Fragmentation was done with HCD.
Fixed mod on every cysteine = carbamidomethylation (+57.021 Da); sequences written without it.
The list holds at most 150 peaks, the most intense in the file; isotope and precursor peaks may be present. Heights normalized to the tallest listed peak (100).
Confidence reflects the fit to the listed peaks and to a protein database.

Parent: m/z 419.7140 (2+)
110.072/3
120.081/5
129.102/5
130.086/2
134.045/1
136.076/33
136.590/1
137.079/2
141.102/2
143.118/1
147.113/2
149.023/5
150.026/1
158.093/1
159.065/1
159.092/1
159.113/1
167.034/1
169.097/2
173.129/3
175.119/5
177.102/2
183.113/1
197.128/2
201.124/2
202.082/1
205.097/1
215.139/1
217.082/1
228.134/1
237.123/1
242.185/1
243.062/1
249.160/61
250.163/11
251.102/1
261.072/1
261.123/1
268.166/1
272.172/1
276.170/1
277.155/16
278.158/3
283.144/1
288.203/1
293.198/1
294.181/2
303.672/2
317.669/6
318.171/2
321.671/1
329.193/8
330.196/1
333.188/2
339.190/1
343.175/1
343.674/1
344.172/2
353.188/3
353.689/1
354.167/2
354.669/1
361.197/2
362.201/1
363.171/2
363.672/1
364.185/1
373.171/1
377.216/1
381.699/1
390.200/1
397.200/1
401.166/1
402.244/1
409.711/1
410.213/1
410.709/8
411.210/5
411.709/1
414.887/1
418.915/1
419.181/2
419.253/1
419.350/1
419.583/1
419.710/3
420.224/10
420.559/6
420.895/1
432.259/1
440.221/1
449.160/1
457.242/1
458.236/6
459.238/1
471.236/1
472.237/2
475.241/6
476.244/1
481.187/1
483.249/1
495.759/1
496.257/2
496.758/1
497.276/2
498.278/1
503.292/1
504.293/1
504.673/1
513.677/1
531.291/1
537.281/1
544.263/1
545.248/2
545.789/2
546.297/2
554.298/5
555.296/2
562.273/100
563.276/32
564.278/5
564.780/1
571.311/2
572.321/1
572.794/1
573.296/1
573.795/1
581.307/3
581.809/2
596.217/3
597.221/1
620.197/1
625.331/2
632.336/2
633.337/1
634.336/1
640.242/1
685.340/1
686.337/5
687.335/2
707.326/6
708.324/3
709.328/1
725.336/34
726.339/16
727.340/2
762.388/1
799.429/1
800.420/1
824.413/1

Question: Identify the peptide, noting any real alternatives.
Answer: LYSNWR
ID confidence: 99%

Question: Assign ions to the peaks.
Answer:
y(4)+: 562.27
a(2)+: 249.16
y(5)+: 725.34
imm. Y: 136.08
y(4)+ isotope: 563.28
b(2)+: 277.16
y(5)+ isotope: 726.34
a(2)+ isotope: 250.16
p-H2O++: 410.71
y(3)+: 475.24
y(5)-H2O+: 707.33
y(1)+: 175.12
p-H2O++ isotope: 411.21
y(4)+ 2nd isotope: 564.28
y(5)-H2O+ isotope: 708.32
b(2)+ isotope: 278.16
imm. Y isotope: 137.08
y(5)+ 2nd isotope: 727.34
y(5)++: 363.17
y(2)-NH3+: 344.17
y(4)-NH3+: 545.25
y(2)+: 361.20
y(5)-H2O++: 354.17
y(4)-H2O+: 544.26
p-H2O++ 2nd isotope: 411.71
imm. W: 159.09
y(3)+ isotope: 476.24
internal YS: 251.10
y(5)++ isotope: 363.67
b(3)+: 364.19
y(5)-H2O++ isotope: 354.67
y(1)-NH3+: 158.09
y(5)-H2O+ 2nd isotope: 709.33
y(2)+ isotope: 362.20
internal SN: 202.08

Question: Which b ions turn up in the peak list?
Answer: b2 and b3.

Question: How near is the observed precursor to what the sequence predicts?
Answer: Theoretical m/z = 419.7139, thus error = +0.1 ppm.